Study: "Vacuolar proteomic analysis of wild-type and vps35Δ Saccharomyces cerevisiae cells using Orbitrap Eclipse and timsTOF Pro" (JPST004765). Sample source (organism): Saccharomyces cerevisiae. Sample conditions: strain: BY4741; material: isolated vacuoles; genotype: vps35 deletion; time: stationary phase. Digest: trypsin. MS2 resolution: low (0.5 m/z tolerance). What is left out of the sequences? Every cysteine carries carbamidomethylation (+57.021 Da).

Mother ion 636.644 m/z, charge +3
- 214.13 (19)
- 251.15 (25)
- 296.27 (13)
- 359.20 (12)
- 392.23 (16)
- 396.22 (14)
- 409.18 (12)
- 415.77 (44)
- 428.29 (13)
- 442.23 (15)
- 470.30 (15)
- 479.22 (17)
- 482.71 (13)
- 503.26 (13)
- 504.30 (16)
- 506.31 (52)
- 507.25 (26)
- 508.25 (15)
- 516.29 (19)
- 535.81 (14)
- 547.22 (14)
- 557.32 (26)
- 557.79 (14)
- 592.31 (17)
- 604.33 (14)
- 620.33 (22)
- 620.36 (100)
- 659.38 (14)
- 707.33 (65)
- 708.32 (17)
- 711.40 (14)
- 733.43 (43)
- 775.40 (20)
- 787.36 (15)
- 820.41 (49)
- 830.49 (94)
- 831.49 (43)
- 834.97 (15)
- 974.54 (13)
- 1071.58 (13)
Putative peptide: AEDYLDINGSPINPYAR
Probability correct: 99%
Intensity explained: 60%
Bond coverage: 10 of 16
Source protein: V-type proton ATPase subunit B (VMA2, P16140)
Location: 128-144
Residues the ladder does not order: A1-Y4, G9-S10, Y15-R17
Identified fragments:
y3-17: 392.23
y3: 409.18
y7^2: 415.77
b4: 479.22
y4: 506.31
y10-18^2: 535.81
b5: 592.31
y5: 620.36
b6: 707.33
b6 13C: 708.32
y6: 733.43
b7: 820.41
y7: 830.49
y7 13C: 831.49
y9: 974.54
y10-17: 1071.58